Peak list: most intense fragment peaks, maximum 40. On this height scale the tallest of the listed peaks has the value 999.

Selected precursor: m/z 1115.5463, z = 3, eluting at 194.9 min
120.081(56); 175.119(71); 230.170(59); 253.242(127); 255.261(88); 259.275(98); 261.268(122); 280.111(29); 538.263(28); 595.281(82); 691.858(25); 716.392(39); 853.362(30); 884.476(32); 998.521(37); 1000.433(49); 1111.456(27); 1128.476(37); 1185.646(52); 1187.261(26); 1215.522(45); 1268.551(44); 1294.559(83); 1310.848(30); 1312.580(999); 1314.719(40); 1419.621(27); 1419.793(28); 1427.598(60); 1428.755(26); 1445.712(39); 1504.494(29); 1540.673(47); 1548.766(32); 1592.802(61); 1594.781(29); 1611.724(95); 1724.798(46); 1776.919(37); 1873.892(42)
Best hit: (+229.16)-AFERPANLGQC(+57.02)FIAIDPSQFEEGFTDR
Conf.: high
Mods: a TMT 6/10/11-plex tag on the N-terminus and carbamidomethylation on C11
Theoretical neutral mass: 3343.6135 Da
Precursor error: +1.1 ppm
Share of listed intensity explained: 67%
Bond coverage: 13 of 26
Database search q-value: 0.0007
Source protein: Malate dehydrogenase (MGAL_10B027421, A0A8B6GUL8)
Protein's organism: Mytilus galloprovincialis
Neutral mass: 3343.617 Da
Fragment annotation: y1 = 175.119, y4 = 538.263, y5 = 595.281, y7 = 853.362, y8 = 1000.433, y9 = 1128.476, y10 = 1215.522, y11 = 1312.580, y12 = 1427.598, y13 = 1540.673, y14 = 1611.724, y15 = 1724.798, b9 = 1185.646, y9-NH3 = 1111.456, y11-H2O = 1294.559, b4-NH3 = 716.392, b6-NH3 = 884.476, b7-NH3 = 998.521, immonium F = 120.081, intact tag = 230.170

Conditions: organism=Mytilus galloprovincialis. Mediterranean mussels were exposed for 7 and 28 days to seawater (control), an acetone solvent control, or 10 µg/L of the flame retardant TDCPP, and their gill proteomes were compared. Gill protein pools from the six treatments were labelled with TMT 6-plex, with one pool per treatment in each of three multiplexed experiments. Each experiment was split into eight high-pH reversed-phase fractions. Protein cleavage by trypsin. The instrument was LTQ Orbitrap Elite.